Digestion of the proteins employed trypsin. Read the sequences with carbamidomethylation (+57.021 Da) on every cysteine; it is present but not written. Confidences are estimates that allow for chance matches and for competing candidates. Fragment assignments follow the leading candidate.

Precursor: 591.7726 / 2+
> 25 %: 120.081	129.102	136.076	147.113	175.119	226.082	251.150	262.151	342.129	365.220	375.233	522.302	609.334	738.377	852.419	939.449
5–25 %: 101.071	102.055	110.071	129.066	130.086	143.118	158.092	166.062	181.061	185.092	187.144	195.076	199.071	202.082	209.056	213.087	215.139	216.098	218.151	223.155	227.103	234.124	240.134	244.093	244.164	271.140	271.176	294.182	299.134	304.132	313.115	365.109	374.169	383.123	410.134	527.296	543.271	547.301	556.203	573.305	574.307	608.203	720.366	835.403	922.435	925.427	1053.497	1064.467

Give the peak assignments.
175.119 [y1]; 262.151 [y2]; 375.233 [y3]; 522.302 [y4]; 609.334 [y5]; 738.377 [y6]; 852.419 [y7]; 939.449 [y8]; 1053.497 [y9]; 244.093 [b2]; 158.092 [y1-NH3]; 720.366 [y6-H2O]; 226.082 [b2-H2O]; 313.115 [b3-H2O]; 556.203 [b5-H2O]; 102.055 [a1]; 216.098 [a2]; 202.082 [int(NS)]; 120.081 [Imm-F]

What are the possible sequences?
1. ENSNESFISR (prob. 99%)

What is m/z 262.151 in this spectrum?
At m/z 262.151: y2, corresponding to the last 2 residues (SR), charge 1+.

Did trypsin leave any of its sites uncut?
No missed sites.